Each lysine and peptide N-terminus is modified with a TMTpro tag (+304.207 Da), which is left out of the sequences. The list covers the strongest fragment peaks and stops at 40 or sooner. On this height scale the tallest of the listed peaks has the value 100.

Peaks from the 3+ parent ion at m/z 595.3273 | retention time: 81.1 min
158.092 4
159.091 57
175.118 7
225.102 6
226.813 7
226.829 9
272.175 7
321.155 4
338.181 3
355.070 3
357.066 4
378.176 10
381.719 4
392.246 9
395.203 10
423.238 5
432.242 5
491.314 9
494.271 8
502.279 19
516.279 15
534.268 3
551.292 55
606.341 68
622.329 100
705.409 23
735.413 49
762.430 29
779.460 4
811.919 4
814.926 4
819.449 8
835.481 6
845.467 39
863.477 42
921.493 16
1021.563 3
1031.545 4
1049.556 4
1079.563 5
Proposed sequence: SVDVGTWIAGVGYR (confidence 0.99)
Modified residues: only the fixed ones
Error: +0.6 ppm
Share of listed intensity explained: 85%
Observed mass: 1782.960 Da
Stretches of unproven order: none
Annotation:
158.092 4 y1-NH3
159.091 57 W immonium
175.118 7 y1
225.102 6 unassigned
226.813 7 unassigned
226.829 9 unassigned
272.175 7 unassigned
321.155 4 y2-NH3
338.181 3 y2
355.070 3 unassigned
357.066 4 unassigned
378.176 10 y3-NH3
381.719 4 unassigned
392.246 9 b1
395.203 10 y3
423.238 5 unassigned
432.242 5 unassigned
491.314 9 b2
494.271 8 y4
502.279 19 unassigned
516.279 15 unassigned
534.268 3 y5-NH3
551.292 55 y5
606.341 68 b3
622.329 100 y6
705.409 23 b4
735.413 49 y7
762.430 29 b5
779.460 4 unassigned
811.919 4 unassigned
814.926 4 unassigned
819.449 8 unassigned
835.481 6 a6
845.467 39 b6-H2O
863.477 42 b6
921.493 16 y8
1021.563 3 a7
1031.545 4 b7-H2O
1049.556 4 b7
1079.563 5 y10

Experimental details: enzyme=trypsin. The spectra were recorded on Orbitrap Fusion Lumos.